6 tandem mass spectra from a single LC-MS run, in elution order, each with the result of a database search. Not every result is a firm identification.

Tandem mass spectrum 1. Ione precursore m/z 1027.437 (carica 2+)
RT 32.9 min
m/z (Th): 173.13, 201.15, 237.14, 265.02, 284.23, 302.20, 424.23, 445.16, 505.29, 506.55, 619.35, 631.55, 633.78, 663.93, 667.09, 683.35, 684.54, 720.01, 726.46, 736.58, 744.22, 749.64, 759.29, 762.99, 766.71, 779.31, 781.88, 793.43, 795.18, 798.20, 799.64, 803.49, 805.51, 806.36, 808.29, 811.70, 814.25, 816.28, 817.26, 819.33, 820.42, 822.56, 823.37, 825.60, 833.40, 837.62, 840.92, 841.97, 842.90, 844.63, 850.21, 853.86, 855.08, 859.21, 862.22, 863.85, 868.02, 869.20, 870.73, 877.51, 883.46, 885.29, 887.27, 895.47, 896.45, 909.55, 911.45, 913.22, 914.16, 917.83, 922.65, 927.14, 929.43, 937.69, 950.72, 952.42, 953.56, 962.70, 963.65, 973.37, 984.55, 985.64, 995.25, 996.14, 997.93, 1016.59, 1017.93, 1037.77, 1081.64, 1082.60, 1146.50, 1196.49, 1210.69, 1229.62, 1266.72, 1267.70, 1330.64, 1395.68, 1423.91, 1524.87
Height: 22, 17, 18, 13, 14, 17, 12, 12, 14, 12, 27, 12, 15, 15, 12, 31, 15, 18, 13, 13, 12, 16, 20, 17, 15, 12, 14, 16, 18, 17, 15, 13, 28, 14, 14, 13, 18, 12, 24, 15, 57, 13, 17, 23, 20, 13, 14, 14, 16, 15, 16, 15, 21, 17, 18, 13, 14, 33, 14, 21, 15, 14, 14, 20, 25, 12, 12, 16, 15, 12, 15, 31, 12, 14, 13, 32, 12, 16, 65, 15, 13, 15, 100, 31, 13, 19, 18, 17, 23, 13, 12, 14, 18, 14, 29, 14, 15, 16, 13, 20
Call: TVTYEEGKEFADSC(+57.02)NM(+15.99)R isolated at M+1
Confidence in the match: 60%
Measured neutral mass: 2052.859 Da (M+1 peak)
Peaks accounted for: a2+ (173.13), b2+ (201.15), b3-H2O+ (284.23), b3+ (302.20), y5+ (683.35), y5+ M+1 (684.54), y13++ (795.18), y6+ (798.20), y7+ (869.20), y15++ (927.14), y8+ (1016.59), p-H2O++ (1017.93), y11+ (1330.64)

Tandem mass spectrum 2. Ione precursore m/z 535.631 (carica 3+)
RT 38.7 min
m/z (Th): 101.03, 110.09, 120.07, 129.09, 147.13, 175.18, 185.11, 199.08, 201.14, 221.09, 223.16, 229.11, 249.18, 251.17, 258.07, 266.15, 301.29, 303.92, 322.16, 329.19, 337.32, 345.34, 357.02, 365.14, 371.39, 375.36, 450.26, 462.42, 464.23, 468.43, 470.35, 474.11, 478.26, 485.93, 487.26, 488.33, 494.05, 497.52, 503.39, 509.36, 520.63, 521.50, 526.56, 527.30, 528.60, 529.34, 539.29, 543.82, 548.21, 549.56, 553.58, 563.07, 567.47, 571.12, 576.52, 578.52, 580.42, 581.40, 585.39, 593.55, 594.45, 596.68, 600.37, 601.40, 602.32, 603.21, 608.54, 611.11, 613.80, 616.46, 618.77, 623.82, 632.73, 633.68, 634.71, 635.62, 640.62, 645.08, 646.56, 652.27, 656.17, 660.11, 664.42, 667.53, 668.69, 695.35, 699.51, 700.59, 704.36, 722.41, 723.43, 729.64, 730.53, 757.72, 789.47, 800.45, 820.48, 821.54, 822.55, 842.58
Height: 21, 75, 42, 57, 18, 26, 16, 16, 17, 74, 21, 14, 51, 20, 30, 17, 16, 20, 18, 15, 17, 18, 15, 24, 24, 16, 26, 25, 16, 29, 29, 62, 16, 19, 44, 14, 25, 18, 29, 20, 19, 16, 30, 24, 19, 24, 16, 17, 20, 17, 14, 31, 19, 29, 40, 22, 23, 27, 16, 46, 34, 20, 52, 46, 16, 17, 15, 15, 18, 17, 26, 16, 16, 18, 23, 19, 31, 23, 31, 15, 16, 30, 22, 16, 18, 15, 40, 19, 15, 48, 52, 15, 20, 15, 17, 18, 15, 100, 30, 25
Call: LAHQLAQLQHVMSK isolated at M+1
Confidence in the match: 99%
PTMs: none
Calculated mass: 1602.8664 Da
Cleavages seen: 8 of 13
Measured neutral mass: 1603.871 Da (M+1 peak)
Peaks accounted for: imm. H (110.09), y1-H2O+ (129.09), y1+ (147.13), b2+ (185.11), b3+ (322.16), y3+ (365.14), b4+ (450.26), y4+ (464.23), y12+++ (474.11), y8++ (485.93), y7+ (842.58)

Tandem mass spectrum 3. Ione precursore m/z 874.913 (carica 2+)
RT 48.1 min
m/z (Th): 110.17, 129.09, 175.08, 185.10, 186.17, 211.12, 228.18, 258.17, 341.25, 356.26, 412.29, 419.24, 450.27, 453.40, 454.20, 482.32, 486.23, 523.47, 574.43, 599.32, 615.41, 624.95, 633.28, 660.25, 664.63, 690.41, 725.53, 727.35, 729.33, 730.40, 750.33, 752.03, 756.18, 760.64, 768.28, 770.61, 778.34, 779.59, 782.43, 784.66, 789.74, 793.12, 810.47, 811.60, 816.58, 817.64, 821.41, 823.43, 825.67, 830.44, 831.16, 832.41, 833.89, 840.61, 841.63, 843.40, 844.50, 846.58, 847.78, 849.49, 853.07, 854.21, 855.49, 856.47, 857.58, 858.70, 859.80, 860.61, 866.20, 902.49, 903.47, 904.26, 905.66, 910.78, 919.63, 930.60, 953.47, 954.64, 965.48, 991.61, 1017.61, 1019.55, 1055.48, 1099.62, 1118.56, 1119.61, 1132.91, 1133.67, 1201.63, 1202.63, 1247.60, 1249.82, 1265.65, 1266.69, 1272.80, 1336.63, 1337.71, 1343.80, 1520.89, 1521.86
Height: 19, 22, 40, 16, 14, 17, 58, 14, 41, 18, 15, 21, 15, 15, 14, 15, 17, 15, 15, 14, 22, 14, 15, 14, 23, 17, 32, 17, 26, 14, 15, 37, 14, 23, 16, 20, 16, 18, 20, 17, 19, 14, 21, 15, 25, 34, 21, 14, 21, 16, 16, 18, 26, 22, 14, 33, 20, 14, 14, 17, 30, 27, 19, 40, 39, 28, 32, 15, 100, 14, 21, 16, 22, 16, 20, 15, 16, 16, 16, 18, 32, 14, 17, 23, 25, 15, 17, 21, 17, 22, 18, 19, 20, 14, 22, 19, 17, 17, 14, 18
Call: VQLAAFTYC(+57.02)EDM(+15.99)KR isolated at M+1
Confidence in the match: 99%
PTMs: carbamidomethylation on C9 and oxidation on M12
Calculated mass: 1746.8069 Da
Cleavages seen: 8 of 13
Measured neutral mass: 1747.811 Da (M+1 peak)
Peaks accounted for: y1+ (175.08), b2-NH3+ (211.12), b2+ (228.18), b3+ (341.25), b4+ (412.29), y3+ (450.27), y9++ (633.28), y12-H2O++ (752.03), y7+ (1017.61), y8+ (1118.56), y8+ M+1 (1119.61), y9-H2O+ (1247.60), y9+ (1265.65), y9+ M+1 (1266.69), y10+ (1336.63), y10+ M+1 (1337.71), y12+ (1520.89)

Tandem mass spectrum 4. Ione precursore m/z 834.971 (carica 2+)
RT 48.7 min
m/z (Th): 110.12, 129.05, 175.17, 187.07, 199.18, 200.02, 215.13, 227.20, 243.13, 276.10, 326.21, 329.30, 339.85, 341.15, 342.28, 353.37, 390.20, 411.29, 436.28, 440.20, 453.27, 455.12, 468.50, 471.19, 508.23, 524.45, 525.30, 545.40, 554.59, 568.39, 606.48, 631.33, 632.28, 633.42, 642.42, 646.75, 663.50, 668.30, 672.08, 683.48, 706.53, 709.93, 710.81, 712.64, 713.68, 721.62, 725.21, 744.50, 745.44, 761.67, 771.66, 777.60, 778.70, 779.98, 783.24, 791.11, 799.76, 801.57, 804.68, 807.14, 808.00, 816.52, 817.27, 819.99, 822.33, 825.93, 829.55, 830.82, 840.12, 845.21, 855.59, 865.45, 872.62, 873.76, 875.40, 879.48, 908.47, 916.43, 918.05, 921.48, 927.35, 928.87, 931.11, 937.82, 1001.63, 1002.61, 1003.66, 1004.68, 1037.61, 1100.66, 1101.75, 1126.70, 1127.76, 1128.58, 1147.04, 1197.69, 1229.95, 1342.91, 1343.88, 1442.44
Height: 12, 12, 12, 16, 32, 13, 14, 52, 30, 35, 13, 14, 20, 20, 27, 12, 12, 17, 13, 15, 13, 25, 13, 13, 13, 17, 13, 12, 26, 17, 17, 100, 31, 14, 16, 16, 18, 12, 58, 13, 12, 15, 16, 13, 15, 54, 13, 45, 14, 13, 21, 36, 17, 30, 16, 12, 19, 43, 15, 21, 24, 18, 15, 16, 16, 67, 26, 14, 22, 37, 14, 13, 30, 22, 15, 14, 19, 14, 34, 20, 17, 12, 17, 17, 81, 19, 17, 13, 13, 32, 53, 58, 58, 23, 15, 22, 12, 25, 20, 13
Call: ILVNQVEKLPEETR isolated at M+1
Confidence in the match: 99%
PTMs: none
Calculated mass: 1666.9254 Da
Cleavages seen: 10 of 13
Measured neutral mass: 1667.927 Da (M+1 peak)
Peaks accounted for: y1+ (175.17), a2+ (199.18), b2+ (227.20), y2+ (276.10), b3+ (326.21), b4+ (440.20), b5+ (568.39), y5+ (631.33), y5+ M+1 (632.28), y11++ (672.08), y12++ (721.62), y6+ (744.50), y6+ M+1 (745.44), p-H2O++ (825.93), y7+ (872.62), y8+ (1001.63), y8+ M+1 (1002.61), b9+ (1037.61), y9+ (1100.66), y11+ (1342.91), y11+ M+1 (1343.88)

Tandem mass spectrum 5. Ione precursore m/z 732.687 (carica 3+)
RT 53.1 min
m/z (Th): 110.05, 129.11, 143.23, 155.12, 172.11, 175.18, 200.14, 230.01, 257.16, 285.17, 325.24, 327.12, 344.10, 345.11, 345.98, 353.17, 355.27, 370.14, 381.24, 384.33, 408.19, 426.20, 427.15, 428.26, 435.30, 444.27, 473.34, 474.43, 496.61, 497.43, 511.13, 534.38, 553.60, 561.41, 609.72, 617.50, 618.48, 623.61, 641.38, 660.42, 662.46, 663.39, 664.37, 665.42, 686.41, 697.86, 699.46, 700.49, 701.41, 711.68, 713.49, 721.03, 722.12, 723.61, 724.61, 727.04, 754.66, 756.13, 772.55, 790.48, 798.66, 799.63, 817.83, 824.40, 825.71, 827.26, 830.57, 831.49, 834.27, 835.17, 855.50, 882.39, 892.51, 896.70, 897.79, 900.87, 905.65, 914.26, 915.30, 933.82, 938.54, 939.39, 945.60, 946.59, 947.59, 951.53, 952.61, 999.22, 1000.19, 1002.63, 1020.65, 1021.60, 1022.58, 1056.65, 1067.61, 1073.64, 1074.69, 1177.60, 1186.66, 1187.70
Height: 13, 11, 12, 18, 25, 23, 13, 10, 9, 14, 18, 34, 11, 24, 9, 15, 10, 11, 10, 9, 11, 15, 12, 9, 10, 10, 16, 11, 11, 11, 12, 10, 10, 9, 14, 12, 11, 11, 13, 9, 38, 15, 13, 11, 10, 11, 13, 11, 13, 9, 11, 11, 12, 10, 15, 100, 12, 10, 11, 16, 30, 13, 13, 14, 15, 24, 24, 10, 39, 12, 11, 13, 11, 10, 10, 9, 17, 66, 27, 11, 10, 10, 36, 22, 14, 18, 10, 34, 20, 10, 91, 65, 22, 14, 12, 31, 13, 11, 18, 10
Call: QAGLC(+57.02)ASNAHLQN(+0.98)ELDNAIR
Confidence in the match: 95%
PTMs: carbamidomethylation on C5 and deamidation on N13
Calculated mass: 2195.0389 Da
Cleavages seen: 13 of 19
Measured neutral mass: 2195.039 Da
Peaks accounted for: y1+ (175.18), b2+ (200.14), b3+ (257.16), y4+ (473.34), y11++ (662.46), y6+ (701.41), p-H2O+++ (727.04), y14++ (798.66), y7+ (830.57), y7+ M+1 (831.49), y15++ (834.27), b9-H2O+ (855.50), y16++ (914.26), y8+ (945.60), y8+ M+1 (946.59), y18++ (999.22), y9+ (1073.64), y9+ M+1 (1074.69), y10+ (1186.66), y10+ M+1 (1187.70)

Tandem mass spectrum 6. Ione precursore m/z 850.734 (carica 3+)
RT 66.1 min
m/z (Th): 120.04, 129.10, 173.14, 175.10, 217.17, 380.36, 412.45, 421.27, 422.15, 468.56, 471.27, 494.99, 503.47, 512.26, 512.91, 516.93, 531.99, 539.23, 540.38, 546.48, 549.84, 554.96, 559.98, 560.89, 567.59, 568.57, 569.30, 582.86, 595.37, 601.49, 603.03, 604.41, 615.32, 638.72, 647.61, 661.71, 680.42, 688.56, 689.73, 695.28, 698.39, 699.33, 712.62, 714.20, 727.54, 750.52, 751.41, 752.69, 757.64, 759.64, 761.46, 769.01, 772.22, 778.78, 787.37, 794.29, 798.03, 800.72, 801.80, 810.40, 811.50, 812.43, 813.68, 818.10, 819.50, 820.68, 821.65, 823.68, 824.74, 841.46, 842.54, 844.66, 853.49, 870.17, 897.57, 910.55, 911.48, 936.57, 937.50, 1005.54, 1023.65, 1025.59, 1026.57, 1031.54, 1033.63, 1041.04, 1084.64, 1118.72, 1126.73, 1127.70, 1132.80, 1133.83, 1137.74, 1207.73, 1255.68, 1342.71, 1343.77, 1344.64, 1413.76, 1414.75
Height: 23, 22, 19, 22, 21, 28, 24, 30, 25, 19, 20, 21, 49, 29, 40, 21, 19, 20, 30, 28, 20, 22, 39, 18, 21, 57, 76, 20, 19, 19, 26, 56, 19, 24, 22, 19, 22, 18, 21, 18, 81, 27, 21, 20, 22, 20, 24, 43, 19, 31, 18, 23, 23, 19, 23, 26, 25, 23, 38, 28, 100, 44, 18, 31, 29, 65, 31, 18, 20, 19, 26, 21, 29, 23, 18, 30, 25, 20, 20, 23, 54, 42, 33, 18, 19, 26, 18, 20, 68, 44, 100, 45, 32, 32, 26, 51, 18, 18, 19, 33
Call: KHADALDGQSLASETDVIEFC(+57.02)DK isolated at M+1
Confidence in the match: 99%
PTMs: carbamidomethylation on C21
Calculated mass: 2548.1751 Da
Cleavages seen: 12 of 22
Measured neutral mass: 2549.180 Da (M+1 peak)
Peaks accounted for: b11-H2O++ (559.98), y4+ (569.30), b12-H2O++ (595.37), b12++ (604.41), y5-H2O+ (680.42), y5+ (698.39), y5+ M+1 (699.33), b14++ (712.62), b7+ (751.41), y6+ (811.50), y6+ M+1 (812.43), b16++ (820.68), p-H2O+++ (844.66), b17++ (870.17), y7+ (910.55), b9+ (936.57), b10+ (1023.65), y8+ (1025.59), y8+ M+1 (1026.57), b11-H2O+ (1118.72), y9+ (1126.73), y9+ M+1 (1127.70), b12+ (1207.73), y10+ (1255.68), y11+ (1342.71), y11+ M+1 (1343.77), y12+ (1413.76)

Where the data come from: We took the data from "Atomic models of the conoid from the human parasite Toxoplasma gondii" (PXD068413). Sample species: Toxoplasma gondii. Isolated conoid preparation run on 12% Bis-Tris SDS-PAGE, lanes cut into three sections and pooled, in-gel trypsin digestion; 2 h gradient on C18 CSH nanocolumn, Orbitrap Eclipse OT-IT-HCD. Protease: trypsin. Analysis was carried out on Orbitrap Eclipse. Fragments were measured at unit resolution, so match them within 0.5 m/z.